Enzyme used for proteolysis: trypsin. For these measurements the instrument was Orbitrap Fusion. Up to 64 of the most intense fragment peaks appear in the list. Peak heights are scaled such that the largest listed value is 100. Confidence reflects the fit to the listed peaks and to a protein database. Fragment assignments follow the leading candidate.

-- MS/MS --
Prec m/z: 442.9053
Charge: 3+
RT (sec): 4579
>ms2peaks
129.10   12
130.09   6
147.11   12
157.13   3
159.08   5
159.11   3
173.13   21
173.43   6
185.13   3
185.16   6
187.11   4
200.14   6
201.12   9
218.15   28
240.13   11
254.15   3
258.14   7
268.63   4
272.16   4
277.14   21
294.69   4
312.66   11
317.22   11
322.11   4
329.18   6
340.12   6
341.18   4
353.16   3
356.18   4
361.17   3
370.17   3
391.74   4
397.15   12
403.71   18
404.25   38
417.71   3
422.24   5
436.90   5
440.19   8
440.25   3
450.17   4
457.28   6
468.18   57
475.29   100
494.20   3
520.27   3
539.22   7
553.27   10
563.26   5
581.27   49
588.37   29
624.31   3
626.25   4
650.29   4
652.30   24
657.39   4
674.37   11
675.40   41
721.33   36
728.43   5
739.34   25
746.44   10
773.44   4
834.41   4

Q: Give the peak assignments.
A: 147.11 y1 +K, 218.15 y2 +A, 317.22 y3 +V, 159.11 y3²⁺, 404.25 y4 +S, 475.29 y5 +A, 588.37 y6 +L, 294.69 y6²⁺, 675.40 y7 +S, 746.44 y8 +A, 340.12 b3 +DSH, 397.15 b4 +G, 468.18 b5 +A, 581.27 b6 +I, 652.30 b7 +A, 739.34 b8 +S, 370.17 b8²⁺, 129.10 y1-H2O, 130.09 y1-NH3, 200.14 y2-H2O, 201.12 y2-NH3, 457.28 y5-H2O, 657.39 y7-H2O, 728.43 y8-H2O, 322.11 b3-H2O, 450.17 b5-H2O, 563.26 b6-H2O, 721.33 b8-H2O, 361.17 b8-H2O²⁺, 834.41 b9-H2O, 417.71 b9-H2O²⁺, 440.19 a5, 553.27 a6, 624.31 a7, 436.90 p-H2O³⁺, 157.13 internal-AI-CO, 159.08 internal-AS, 185.13 internal-AI, 187.11 internal-SV, 240.13 internal-ASV-H2O, 254.15 internal-IAS-H2O, 258.14 internal-ASV, 272.16 internal-IAS, 329.18 internal-ASVA, 353.16 internal-SHGA

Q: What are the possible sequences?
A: DSHGAIASLASVAK (secure)

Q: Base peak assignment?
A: m/z 475.29 corresponds to y5, i.e. the last 5 residues (ASVAK), charge 1+.

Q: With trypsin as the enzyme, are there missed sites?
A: Missed sites: 0.